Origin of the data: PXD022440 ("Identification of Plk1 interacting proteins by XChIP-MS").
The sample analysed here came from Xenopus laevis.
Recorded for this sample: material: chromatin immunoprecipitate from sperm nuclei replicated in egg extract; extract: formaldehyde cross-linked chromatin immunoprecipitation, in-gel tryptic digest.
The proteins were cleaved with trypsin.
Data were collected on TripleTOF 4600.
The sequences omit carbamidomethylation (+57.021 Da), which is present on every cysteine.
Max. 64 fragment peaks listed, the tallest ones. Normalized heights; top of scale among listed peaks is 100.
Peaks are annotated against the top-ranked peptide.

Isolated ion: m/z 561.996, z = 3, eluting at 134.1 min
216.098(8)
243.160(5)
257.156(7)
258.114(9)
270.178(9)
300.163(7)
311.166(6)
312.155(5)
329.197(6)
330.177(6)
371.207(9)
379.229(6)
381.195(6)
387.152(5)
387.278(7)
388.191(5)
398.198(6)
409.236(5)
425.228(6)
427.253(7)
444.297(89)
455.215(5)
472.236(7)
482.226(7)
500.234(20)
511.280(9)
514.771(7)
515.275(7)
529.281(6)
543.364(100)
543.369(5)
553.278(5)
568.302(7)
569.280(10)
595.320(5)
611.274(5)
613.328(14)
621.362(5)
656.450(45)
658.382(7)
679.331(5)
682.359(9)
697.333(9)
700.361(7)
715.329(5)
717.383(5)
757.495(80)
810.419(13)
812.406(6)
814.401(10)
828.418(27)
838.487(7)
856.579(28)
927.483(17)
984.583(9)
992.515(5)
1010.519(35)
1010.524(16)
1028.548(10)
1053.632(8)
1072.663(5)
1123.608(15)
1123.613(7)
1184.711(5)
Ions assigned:
y3 387.278
y4 444.297
y5 543.364
y6 656.450
y7 757.495
y8 856.579
b3 300.163
b5 500.234
b6 613.328
b7 700.361
b8 828.418
b9 927.483
b10 1028.548
y2-17 257.156
y10-18 1053.632
b5-18 482.226
b6-18 595.320
b7-18 682.359
b8-18 810.419
b10-18 1010.519
b11-18 1123.608
int(SQ) 216.098
int(GEAE) 387.152
Candidate sequences:
- IGEAELSQVTIVGIVR	99%
Mods: none
Formula: C74H130N20O24
Theoretical neutral mass: 1682.9567 Da
Share of listed intensity explained: 67%
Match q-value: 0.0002
Species: Xenopus laevis
Observed mass: 1682.966 Da
Residues whose order the peaks leave open: I1-E3, A4-E5, I14-R16